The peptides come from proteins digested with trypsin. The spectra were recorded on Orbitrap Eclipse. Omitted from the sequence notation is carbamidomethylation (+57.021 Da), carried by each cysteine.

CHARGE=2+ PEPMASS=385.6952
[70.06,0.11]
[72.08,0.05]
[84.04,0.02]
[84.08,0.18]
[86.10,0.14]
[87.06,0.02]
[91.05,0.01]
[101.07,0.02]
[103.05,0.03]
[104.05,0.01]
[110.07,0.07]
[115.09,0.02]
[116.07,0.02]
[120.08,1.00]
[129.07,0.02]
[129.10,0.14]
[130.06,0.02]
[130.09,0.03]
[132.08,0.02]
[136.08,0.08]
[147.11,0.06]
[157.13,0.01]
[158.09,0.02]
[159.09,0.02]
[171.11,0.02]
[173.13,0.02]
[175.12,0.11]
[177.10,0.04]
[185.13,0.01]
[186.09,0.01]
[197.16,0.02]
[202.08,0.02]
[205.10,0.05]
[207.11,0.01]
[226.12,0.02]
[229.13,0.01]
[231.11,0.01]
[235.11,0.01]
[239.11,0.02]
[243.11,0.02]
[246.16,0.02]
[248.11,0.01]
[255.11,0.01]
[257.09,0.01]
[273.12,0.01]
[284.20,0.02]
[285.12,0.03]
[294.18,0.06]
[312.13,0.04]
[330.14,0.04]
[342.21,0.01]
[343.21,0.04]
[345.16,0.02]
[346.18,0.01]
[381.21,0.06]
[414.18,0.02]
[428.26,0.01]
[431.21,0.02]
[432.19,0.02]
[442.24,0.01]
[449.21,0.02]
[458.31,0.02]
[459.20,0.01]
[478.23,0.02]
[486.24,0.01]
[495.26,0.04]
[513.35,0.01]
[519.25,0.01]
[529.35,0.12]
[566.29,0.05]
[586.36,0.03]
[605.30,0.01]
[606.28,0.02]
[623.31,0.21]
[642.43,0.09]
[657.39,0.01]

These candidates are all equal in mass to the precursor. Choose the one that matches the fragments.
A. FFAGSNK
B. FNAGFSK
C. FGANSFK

C. Matches among the b and y ions: 2 for A, 3 for B and 7 for C.

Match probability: 99%
Interpreted peaks: 147.11 y1 +K, 294.18 y2 +F, 381.21 y3 +S, 495.26 y4 +N, 566.29 y5 +A, 623.31 y6 +G, 205.10 b2 +FG, 129.10 y1-H2O, 130.09 y1-NH3, 478.23 y4-NH3, 605.30 y6-H2O, 606.28 y6-NH3, 459.20 b5-H2O, 177.10 a2, 101.07 GA-CO internal, 129.07 GA internal, 158.09 AN-CO internal, 186.09 AN internal, 202.08 NS internal, 207.11 SF-CO internal, 235.11 SF internal, 243.11 GAN internal, 255.11 ANS-H2O internal, 273.12 ANS internal, 330.14 GANS internal, 84.08 K-NH3 immonium, 87.06 N immonium, 120.08 F immonium